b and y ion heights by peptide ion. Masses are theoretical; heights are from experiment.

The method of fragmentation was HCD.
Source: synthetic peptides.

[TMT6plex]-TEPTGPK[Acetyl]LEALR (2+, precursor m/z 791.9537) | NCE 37
175.12,64.99 y1
288.20,10.00 y2
331.22,58.01 b1
359.24,46.00 y3
434.77,4.00 y7^2
460.26,100.00 b2
463.28,3.00 y8^2
488.28,8.00 y4
491.77,11.00 b7^2
548.32,5.00 b8^2
557.31,4.00 b3
562.33,3.00 y10^2
601.37,7.00 y5
658.36,17.00 b4
715.38,23.00 b5
771.47,6.00 y6
868.53,12.00 y7
925.55,20.00 y8
982.54,22.00 b7
1026.59,8.00 y9
1095.62,6.00 b8
1123.65,89.99 y10
1224.67,7.00 b9
1252.69,14.00 y11
1295.70,4.00 b10

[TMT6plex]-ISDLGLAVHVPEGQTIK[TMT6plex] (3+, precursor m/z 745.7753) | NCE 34
343.25,3.00 b1
376.28,13.00 y1
489.36,5.00 y2
501.30,15.00 y7^2
545.31,6.00 b3
550.83,5.00 y8^2
568.34,75.00 b9^2
590.41,6.00 y3
617.87,30.00 b10^2
619.36,3.00 y9^2
658.40,2.00 b4
715.42,8.00 b5
718.47,2.00 y4
730.92,2.00 b12^2
775.49,10.00 y5
828.50,9.00 b6
899.54,32.01 b7
904.53,3.00 y6
998.61,52.00 b8
1001.58,100.00 y7
1100.65,8.00 y8
1135.67,5.00 b9
1234.74,3.00 b10
1237.71,2.00 y9

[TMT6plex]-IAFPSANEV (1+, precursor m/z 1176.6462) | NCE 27
343.25,18.99 b1
361.17,1.00 y3
414.29,37.01 b2
561.36,100.00 b3
616.29,37.01 y6
658.41,3.00 b4
745.44,10.00 b5
763.36,15.00 y7
816.48,16.00 b6
834.40,5.00 y8
930.52,11.00 b7
1059.57,18.99 b8

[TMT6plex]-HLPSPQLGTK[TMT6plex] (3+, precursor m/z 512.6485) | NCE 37
240.66,4.00 b2^2
289.19,5.00 b3^2
332.70,18.01 b4^2
367.23,50.98 b1
376.28,23.00 y1
381.23,7.00 b5^2
436.77,5.00 y6^2
445.26,18.99 b6^2
477.32,20.00 y2
480.31,81.98 b2
501.80,1.00 b7^2
534.34,100.00 y3
577.37,4.00 b3
647.43,56.98 y4
664.40,58.01 b4
775.49,8.00 y5
872.54,5.00 y6
889.51,6.00 b6
959.57,1.00 y7

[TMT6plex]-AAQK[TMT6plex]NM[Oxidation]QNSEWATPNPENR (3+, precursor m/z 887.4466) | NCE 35
175.12,35.01 y1
289.16,49.00 y2
301.21,27.00 b1
363.68,3.00 y6^2
372.24,17.00 b2
414.20,3.00 y7^2
429.28,13.00 b4^2
486.31,27.00 b5^2
500.30,14.00 b3
515.26,41.99 y4
559.82,8.00 b6^2
623.85,5.00 b7^2
629.30,8.00 y5
680.87,9.00 b8^2
724.39,6.00 b9^2
726.35,100.00 y6
788.91,31.01 b10^2
827.40,42.99 y7
857.56,4.00 b4
881.95,11.00 b11^2
898.44,54.00 y8
917.47,14.00 b12^2
967.99,12.00 b13^2
971.60,6.00 b5
1073.54,4.00 b15^2
1084.52,54.98 y9
1213.56,26.00 y10
1243.61,5.00 b18^2
1300.59,21.00 y11
1414.63,14.00 y12
1542.69,7.00 y13

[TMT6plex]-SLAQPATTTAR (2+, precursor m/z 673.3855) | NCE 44
175.12,74.02 y1
246.16,14.00 y2
317.20,71.00 b1
347.20,10.00 y3
430.29,54.00 b2
448.25,8.00 y4
501.32,77.00 b3
549.30,4.00 y5
620.34,3.00 y6
629.38,100.00 b4
717.39,35.01 y7
797.47,11.00 b6
845.45,7.00 y8
898.52,3.00 b7
916.48,16.00 y9
1029.57,8.00 y10

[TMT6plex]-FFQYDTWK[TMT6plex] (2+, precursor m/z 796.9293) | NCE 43
376.28,70.02 y1
377.24,100.00 b1
524.31,49.00 b2
562.36,32.01 y2
652.37,49.00 b3
663.40,47.00 y3
778.43,14.00 y4
815.43,10.00 b4
930.46,41.99 b5
941.49,10.00 y5
1031.50,9.00 b6
1069.55,3.00 y6
1216.62,6.00 y7
1217.58,4.00 b7

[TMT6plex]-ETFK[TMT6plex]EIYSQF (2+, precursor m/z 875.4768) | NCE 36
166.09,4.00 y1
294.14,2.00 y2
359.21,20.00 b1
381.18,2.00 y3
460.26,12.00 b2
544.24,1.00 y4
547.32,100.00 b5^2
603.86,64.99 b6^2
607.33,9.00 b3
685.39,60.01 b7^2
728.91,38.99 b8^2
792.94,26.00 b9^2
964.59,8.00 b4
1093.63,22.00 b5
1143.62,6.00 y7
1206.71,12.00 b6
1290.69,5.00 y8
1369.78,6.00 b7
1391.74,7.00 y9
1456.81,4.00 b8

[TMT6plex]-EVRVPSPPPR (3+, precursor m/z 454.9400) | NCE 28
175.12,20.00 y1
233.64,15.00 y4^2
272.17,2.00 y2
307.69,58.98 b3^2
325.68,20.00 y6^2
357.23,18.99 b4^2
359.21,28.00 b1
369.22,6.00 y3
405.76,2.00 b5^2
449.27,100.00 b6^2
453.27,3.00 y8^2
458.28,5.00 b2
466.28,40.99 y4
497.80,5.00 b7^2
502.80,62.01 y9^2
546.32,17.00 b8^2
553.31,8.00 y5
594.85,9.00 b9^2
650.36,26.00 y6
749.43,6.00 y7

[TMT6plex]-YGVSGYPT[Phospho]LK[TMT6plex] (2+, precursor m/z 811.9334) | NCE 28
376.28,100.00 y1
393.23,27.00 b1
450.26,18.01 b2
489.36,91.02 y2
549.32,41.99 b3
636.36,25.00 b4
693.38,21.00 b5
767.43,37.99 y4
856.44,85.99 b6
1074.54,5.00 y7

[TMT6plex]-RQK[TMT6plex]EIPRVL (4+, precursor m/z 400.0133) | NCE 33
132.10,10.00 y1
193.64,11.00 b1^2
231.17,5.00 y2
242.67,5.00 y4^2
291.20,5.00 b3^3
334.21,60.99 b4^3
371.91,27.00 b5^3
386.27,12.00 b1
387.27,6.00 y3
404.26,10.00 b6^3
404.59,7.00 y8^3
456.29,5.00 b7^3
484.32,100.00 y4
500.82,8.00 b4^2
514.33,4.00 b2
542.36,6.00 y7^2
557.36,5.00 b5^2
597.41,20.00 y5
605.89,4.00 b6^2
606.39,8.00 y8^2
726.45,6.00 y6

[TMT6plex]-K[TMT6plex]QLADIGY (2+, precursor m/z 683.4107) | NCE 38
182.08,3.00 y1
239.10,3.00 y2
450.31,7.00 b4^2
507.82,100.00 b5^2
564.36,5.00 b6^2
587.43,2.00 b1
592.87,5.00 b7^2
715.49,1.00 b2
1014.63,3.00 b5